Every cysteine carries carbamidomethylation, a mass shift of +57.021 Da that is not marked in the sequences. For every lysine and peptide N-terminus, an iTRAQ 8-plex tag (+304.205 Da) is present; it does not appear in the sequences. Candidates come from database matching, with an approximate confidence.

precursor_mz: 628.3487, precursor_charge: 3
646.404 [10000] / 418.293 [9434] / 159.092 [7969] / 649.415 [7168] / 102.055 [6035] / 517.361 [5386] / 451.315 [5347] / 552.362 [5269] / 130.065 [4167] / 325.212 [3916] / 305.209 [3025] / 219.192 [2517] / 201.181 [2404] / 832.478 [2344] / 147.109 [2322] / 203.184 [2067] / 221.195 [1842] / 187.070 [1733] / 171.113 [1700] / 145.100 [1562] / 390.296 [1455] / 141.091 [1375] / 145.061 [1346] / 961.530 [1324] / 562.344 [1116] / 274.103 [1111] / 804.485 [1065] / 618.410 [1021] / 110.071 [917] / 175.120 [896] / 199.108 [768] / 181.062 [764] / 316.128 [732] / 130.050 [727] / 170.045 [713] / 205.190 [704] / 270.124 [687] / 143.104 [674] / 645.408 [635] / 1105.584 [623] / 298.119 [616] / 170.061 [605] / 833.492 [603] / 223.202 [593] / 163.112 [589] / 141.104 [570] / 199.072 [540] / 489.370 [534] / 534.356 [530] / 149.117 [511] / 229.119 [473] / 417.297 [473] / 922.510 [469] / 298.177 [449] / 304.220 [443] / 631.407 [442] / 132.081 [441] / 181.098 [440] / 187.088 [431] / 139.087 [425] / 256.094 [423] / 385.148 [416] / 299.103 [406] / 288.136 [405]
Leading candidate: IVEWESGEPTK, high, 99%
Formula: C71[13C]14H135N19[15N]2O26 | Theoretical neutral mass: 1882.0298 Da | Error: -2.9 ppm | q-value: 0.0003 | Precursor neutral mass: 1882.024 Da
Peak annotations:
  646.404 b(3)
  418.293 b(1)
  159.092 imm W
  649.415 y(3)
  102.055 imm E
  517.361 b(2)
  451.315 y(1)
  552.362 y(2)
  325.212 y(3)(2+)
  305.209 whole tag
  832.478 b(4)
  187.070 int. GE
  171.113 int. PT-28
  390.296 a(1)
  145.061 int. SG
  961.530 b(5)
  274.103 int. ESG
  804.485 a(4)
  618.410 a(3)
  199.108 int. PT
  316.128 int. EW
  1105.584 b(7)
  298.119 int. EW-18
  489.370 a(2)
  534.356 y(2)-18
  922.510 y(6)
  631.407 y(3)-18
  181.098 int. PT-18

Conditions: The sample is from Capra hircus. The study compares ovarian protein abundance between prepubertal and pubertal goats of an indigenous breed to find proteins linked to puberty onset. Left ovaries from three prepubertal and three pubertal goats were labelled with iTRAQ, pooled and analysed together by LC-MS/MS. Experimental condition: strain: Anhui white goat; material: ovary; itraq mix: prepubertal and pubertal ovaries. Digested with trypsin. Acquisition instrument: Q Exactive HF.